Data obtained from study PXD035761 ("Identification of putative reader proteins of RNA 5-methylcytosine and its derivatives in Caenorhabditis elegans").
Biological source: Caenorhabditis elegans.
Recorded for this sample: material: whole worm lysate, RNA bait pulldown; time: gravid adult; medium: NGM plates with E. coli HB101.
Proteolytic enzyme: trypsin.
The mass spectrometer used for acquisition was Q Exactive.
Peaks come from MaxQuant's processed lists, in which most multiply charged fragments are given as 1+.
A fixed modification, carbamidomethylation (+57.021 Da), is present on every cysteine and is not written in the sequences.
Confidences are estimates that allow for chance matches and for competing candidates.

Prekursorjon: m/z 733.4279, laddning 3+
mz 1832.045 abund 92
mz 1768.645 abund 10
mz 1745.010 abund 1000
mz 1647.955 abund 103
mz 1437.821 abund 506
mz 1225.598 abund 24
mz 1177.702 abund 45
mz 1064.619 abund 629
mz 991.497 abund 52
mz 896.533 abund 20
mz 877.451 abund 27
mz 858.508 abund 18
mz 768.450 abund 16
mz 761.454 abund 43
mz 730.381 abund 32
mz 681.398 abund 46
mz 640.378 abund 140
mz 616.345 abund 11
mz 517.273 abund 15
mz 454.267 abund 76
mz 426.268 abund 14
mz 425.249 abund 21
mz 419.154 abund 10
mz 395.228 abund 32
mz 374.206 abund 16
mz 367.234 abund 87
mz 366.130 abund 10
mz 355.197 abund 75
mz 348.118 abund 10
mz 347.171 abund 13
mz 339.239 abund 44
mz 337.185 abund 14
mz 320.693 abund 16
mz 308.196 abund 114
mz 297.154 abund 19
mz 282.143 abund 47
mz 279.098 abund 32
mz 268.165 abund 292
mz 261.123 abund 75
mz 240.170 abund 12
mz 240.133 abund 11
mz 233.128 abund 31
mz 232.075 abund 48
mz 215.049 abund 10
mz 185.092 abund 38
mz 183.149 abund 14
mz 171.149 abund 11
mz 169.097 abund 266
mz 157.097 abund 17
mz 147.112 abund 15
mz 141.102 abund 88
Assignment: PAVVSPPIPYIPAGAKPPTGLR, near certain
PTMs: none; Precursor error: -0.2 ppm; Explained intensity: 90%; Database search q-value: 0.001; Protein: Pyruvate carboxylase 1 (pyc-1, O17732); Organism: Caenorhabditis elegans; Observed mass: 2197.262 Da
Peak assignments:
640.378,y6
320.693,y6++
896.533,y9
1064.619,y11
1177.702,y12
1437.821,y14
1647.955,y16
1745.010,y17
1832.045,y18
169.097,b2
268.165,b3
367.234,b4
454.267,b5
761.454,b8
858.508,b9
141.102,a2
240.170,a3
339.239,a4
426.268,a5
157.097,int SP-CO
185.092,int SP
233.128,int PY-CO
261.123,int PY
282.143,int SPP
297.154,int PAGA
308.196,int PPI
374.206,int IPY
395.228,int SPPI
425.249,int PAGAK
681.398,int PPIPYI